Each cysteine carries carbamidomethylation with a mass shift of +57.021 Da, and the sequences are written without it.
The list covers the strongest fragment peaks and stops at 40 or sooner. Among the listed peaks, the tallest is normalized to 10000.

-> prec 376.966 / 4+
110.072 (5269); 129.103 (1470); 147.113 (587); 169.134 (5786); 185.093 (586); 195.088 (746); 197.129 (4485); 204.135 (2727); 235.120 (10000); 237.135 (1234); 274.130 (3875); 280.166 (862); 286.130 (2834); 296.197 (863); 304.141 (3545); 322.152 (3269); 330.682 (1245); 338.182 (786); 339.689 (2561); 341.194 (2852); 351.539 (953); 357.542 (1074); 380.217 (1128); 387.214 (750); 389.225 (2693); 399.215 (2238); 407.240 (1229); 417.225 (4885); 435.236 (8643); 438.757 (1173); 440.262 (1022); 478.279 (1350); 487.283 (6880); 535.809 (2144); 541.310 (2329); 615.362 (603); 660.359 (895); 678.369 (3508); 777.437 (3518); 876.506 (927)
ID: HPSLPPVVHTVHGK
Reliability: very high
Other candidates: -
Mods: none
Molecular formula: C69H109N21O17
Calculated monoisotopic mass: 1503.8310 Da
Share of listed intensity explained: 88%
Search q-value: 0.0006
From protein: Liver carboxylesterase 1 (Ces1, Q8VCC2)
Protein positions: 19-32
Stretches of unproven order: H1-P2
Interpreted peaks: {"H immonium": 110.072, "y1-H2O": 129.103, "y1": 147.113, "int. PV-CO": 169.134, "int. PS": 185.093, "int. HG": 195.088, "int. PV": 197.129, "y2": 204.135, "b2": 235.120, "int. VH": 237.135, "int. PVV": 296.197, "b3-H2O": 304.141, "b3": 322.152, "y6-H2O++": 330.682, "int. VHT": 338.182, "y6++": 339.689, "y3": 341.194, "y10+++": 357.542, "y7-H2O++": 380.217, "y7++": 389.225, "a4": 407.240, "b4-H2O": 417.225, "b4": 435.236, "y8++": 438.757, "y4": 440.262, "y9-H2O++": 478.279, "y9++": 487.283, "y10++": 535.809, "y5": 541.310, "y6-H2O": 660.359, "y6": 678.369, "y7": 777.437, "y8": 876.506}

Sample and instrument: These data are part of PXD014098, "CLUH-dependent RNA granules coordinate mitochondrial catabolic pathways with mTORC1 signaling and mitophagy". The sample analysed here came from Mus musculus. Experimental condition: material: primary hepatocytes; genotype: liver-specific Cluh knockout. Protease: trypsin. Fragment spectra were generated by HCD and measured on Q Exactive.